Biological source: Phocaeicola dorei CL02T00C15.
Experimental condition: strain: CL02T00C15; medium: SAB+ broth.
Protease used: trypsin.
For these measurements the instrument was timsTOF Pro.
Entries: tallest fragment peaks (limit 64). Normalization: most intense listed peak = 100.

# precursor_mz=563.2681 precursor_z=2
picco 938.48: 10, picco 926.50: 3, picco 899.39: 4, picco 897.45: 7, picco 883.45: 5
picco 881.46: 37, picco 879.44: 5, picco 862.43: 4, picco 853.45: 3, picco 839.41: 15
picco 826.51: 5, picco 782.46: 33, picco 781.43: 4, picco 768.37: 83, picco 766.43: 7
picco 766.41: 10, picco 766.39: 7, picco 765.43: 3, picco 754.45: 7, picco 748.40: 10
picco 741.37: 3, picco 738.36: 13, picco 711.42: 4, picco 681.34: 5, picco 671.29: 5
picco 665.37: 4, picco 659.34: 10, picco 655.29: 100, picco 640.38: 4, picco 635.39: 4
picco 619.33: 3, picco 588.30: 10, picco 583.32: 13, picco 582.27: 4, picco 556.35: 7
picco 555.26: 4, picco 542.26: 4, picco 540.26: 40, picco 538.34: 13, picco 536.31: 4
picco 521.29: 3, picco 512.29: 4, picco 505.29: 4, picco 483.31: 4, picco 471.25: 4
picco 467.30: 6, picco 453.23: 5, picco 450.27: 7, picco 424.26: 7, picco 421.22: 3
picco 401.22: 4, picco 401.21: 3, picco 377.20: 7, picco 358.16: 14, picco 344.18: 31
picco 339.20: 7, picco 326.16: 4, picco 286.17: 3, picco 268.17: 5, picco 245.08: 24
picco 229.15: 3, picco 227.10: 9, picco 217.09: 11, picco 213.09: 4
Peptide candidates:
1. DELIDYAMR | 0.99
PTMs: none
Calculated mass: 1124.5172 Da
Mass error: +3.9 ppm
Matched intensity: 45%
Cleavages seen: 5 of 8
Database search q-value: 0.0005
Species: Phocaeicola dorei
Measured neutral mass: 1124.522 Da
Order taken from the database: D1-E2, A7-R9
What each peak is: 245.08: b2, 358.16: b3, 377.20: y3, 471.25: b4, 540.26: y4, 655.29: y5, 768.37: y6, 881.46: y7
Probably mixed in: SVVTGVEMFR, 2+, precursor 562.79. Ions: 286.17: b3, 453.23: y3, 582.27: y4, 681.34: y5, 738.36: y6, 839.41: y7, 938.48: y8